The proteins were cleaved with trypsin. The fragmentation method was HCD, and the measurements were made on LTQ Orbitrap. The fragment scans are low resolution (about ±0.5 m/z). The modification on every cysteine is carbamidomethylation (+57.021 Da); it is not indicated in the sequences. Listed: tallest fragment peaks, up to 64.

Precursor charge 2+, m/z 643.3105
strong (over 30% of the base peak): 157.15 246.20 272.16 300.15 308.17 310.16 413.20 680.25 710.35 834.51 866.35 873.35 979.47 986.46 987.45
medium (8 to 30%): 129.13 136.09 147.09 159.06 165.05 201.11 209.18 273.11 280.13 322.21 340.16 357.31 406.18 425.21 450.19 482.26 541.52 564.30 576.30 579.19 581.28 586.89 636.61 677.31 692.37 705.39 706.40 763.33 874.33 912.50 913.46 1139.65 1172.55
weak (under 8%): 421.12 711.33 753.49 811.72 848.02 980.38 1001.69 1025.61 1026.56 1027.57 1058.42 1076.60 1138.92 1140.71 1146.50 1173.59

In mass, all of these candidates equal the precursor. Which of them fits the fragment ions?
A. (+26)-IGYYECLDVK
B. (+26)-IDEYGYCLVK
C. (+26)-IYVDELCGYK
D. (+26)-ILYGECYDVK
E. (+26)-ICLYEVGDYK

Answer E: (+26)-ICLYEVGDYK. b and y ions with a match: 5 for A, 4 for B, 4 for C, 4 for D and 14 for E.

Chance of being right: 90%
Ion assignments:
- y1, 147.09
- y2, 310.16
- y3, 425.21
- y4, 482.26
- y5, 581.28
- y6, 710.35
- y7, 873.35
- y8, 986.46
- y9, 1146.50
- b2, 300.15
- b3, 413.20
- b4, 576.30
- b5, 705.39
- y1-H2O, 129.13
- y5-NH3, 564.30
- y6-H2O, 692.37
- a2, 272.16
- a5, 677.31
- immonium Y, 136.09
- y6 isotope, 711.33
- y7 isotope, 874.33
- y8 isotope, 987.45